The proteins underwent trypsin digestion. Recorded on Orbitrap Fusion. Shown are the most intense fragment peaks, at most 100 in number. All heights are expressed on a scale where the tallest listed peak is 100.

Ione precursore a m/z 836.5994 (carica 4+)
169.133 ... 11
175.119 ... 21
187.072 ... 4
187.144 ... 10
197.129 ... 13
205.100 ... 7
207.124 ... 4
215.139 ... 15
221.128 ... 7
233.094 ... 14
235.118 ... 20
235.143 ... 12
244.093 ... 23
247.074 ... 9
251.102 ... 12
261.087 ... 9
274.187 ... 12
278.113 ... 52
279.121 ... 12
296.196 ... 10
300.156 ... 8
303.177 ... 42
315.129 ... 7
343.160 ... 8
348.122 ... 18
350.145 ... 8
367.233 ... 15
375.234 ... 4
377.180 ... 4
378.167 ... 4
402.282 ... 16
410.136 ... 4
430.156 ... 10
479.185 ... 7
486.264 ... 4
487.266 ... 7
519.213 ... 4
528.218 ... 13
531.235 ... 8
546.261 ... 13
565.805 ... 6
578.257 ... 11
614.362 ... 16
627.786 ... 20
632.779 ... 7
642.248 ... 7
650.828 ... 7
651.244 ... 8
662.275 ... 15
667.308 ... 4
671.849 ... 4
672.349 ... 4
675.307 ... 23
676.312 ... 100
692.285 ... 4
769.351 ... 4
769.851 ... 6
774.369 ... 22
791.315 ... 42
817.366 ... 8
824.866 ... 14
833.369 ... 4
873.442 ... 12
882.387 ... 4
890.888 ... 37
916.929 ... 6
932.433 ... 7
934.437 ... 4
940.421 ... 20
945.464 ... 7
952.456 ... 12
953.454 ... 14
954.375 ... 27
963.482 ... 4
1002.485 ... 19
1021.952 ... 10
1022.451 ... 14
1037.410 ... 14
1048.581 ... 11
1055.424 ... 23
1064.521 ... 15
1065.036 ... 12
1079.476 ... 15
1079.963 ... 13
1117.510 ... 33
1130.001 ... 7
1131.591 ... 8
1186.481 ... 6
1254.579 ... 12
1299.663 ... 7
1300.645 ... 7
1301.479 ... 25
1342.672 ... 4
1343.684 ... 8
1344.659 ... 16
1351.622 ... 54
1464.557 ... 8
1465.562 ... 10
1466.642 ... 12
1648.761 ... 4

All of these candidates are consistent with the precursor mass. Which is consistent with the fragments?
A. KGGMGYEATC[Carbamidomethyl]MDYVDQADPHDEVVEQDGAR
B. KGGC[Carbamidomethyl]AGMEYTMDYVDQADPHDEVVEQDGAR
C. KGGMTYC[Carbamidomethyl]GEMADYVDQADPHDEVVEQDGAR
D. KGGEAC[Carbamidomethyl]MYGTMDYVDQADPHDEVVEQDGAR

Option B.

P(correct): 99%
Peak identities: 175.119: y1, 187.072: int. AD, 205.100: int. TM-CO, 207.124: int. PH-CO, 233.094: int. TM, 235.118: int. PH, 244.093: int. DQ, 247.074: int. MD, 303.177: y3, 315.129: int. DQA, 343.160: int. VDQ, 348.122: int. TMD, 350.145: int. DPH, 378.167: int. DYV, 410.136: int. MDY, 430.156: int. DQAD, 479.185: int. PHDE, 519.213: b10-H2O++, 528.218: b10++, 531.235: b6, 546.261: y5, 578.257: int. PHDEV, 627.786: y11++, 642.248: b12-H2O++, 651.244: b12++, 662.275: b7, 667.308: y12-H2O++, 675.307: y6, 676.312: y12++, 769.351: y14++, 769.851: y14++ 13C, 774.369: y7, 791.315: b8, 824.866: y15-NH3++, 833.369: y15++, 873.442: y8, 882.387: y16-NH3++, 890.888: y16++, 940.421: y17++, 954.375: b9, 1002.485: y9, 1021.952: y18++, 1022.451: y18++ 13C, 1037.410: b10-H2O, 1055.424: b10, 1079.476: y19++, 1117.510: y10, 1186.481: b11, 1254.579: y11, 1301.479: b12, 1351.622: y12, 1464.557: b13, 1465.562: b13 13C, 1466.642: y13